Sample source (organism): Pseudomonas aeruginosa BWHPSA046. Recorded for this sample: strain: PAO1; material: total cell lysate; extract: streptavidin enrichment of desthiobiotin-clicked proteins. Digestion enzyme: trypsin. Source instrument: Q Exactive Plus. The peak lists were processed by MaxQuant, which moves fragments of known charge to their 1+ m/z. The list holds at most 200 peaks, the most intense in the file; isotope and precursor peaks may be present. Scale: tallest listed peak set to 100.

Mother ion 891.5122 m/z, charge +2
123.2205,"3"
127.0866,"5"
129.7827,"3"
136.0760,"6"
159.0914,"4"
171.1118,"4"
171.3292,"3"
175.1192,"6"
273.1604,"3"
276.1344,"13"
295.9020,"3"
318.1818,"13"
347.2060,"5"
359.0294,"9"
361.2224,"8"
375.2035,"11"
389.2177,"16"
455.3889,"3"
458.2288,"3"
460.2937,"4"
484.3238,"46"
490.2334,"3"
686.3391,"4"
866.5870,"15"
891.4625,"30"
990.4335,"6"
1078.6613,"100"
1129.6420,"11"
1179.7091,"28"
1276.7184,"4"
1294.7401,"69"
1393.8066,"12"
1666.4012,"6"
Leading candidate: IGFAVDTPDGLLVPVIR
Confidence: high, 99%
Formula: C83H136N20O23 | Precursor error: +0.6 ppm | Matched intensity: 75%
Peak identities: 175.1192 is y1 +R, 484.3238 is y4 +PVI, 866.5870 is y8, 1078.6613 is y10 +PD, 1179.7091 is y11 +T, 1294.7401 is y12 +D, 1393.8066 is y13 +V, 171.1118 is b2 +IG, 318.1818 is b3 +F, 389.2177 is b4 +A, 1276.7184 is y12-H2O, 361.2224 is a4, 276.1344 is GFA internal, 375.2035 is GFAV internal